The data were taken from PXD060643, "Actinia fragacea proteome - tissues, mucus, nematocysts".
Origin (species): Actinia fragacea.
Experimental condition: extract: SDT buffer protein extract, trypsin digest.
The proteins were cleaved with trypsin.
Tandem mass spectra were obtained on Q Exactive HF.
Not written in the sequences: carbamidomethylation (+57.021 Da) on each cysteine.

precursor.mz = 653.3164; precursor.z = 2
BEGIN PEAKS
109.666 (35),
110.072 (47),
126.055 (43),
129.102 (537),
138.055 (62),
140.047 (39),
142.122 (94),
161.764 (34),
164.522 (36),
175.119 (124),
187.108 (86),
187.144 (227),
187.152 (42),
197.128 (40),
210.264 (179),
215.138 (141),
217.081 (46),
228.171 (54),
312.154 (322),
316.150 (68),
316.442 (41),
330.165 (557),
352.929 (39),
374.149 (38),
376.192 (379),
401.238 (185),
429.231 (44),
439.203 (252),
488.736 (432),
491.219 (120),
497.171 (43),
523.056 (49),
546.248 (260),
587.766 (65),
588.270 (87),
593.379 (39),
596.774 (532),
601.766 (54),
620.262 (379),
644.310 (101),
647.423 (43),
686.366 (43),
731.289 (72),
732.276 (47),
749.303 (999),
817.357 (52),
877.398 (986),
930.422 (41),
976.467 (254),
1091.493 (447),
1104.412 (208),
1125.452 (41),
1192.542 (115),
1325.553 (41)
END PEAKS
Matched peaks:
y1 +R	175.119
y3 +SN	376.192
y4 +D	491.219
y5 +E	620.262
y6 +E	749.303
y7 +K	877.398
y7++	439.203
y8 +V	976.467
y8++	488.736
y9 +D	1091.493
y9++	546.248
y10 +T	1192.542
y10++	596.774
b2 +IT	215.138
b3 +D	330.165
b4 +V	429.231
b6 +KE	686.366
y6-H2O	731.289
y6-NH3	732.276
y10-H2O++	587.766
b2-H2O	197.128
b3-H2O	312.154
a2	187.144
a4	401.238
parent-H2O++	644.310
int(TD)	217.081
int(VK)	228.171
int(TDV)	316.150
y10-H2O++ 13C	588.270
Proposed sequence: ITDVKEEDSNR
Estimated confidence: 99%
Mods: none
Bonds covered: 9 of 10
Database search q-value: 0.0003
Precursor neutral mass: 1304.618 Da